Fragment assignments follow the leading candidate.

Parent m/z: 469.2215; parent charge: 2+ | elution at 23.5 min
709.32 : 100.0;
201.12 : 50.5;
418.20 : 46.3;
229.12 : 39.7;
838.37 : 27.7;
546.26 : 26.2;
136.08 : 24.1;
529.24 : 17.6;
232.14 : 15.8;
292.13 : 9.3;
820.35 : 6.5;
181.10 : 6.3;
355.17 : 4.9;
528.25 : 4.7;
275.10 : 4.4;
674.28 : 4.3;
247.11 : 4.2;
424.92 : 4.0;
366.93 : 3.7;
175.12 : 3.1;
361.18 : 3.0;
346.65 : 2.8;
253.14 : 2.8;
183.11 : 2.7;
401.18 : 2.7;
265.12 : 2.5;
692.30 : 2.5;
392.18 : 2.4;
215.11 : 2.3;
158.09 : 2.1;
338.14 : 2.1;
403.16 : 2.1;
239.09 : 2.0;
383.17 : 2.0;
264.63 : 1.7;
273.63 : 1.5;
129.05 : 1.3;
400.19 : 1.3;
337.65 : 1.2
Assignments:
175.12 y(1)
232.14 y(2)
361.18 y(3)
418.20 y(4)
546.26 y(5)
273.63 y(5) 2+
709.32 y(6)
355.17 y(6) 2+
838.37 y(7)
229.12 b(2)
392.18 b(3)
158.09 y(1)-NH3
215.11 y(2)-NH3
400.19 y(4)-H2O
401.18 y(4)-NH3
528.25 y(5)-H2O
529.24 y(5)-NH3
264.63 y(5)-H2O 2+
692.30 y(6)-NH3
346.65 y(6)-NH3 2+
820.35 y(7)-H2O
201.12 a(2)
292.13 int YQ
136.08 imm. Y
Plausible peptides:
  VEYQGEGR - 99%
Mass error: -1.8 ppm | Intensity explained: 90% | Backbone bonds with an ion: 7 of 7 | Source protein: N-acetylglucosamine-6-sulfatase (GNS, P15586) | Protein positions: 414-421 | Organism: Homo sapiens | Precursor neutral mass: 936.428 Da | Order not fixed by the main ion series: none

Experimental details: Organism: Homo sapiens. Method used for fragmentation: HCD.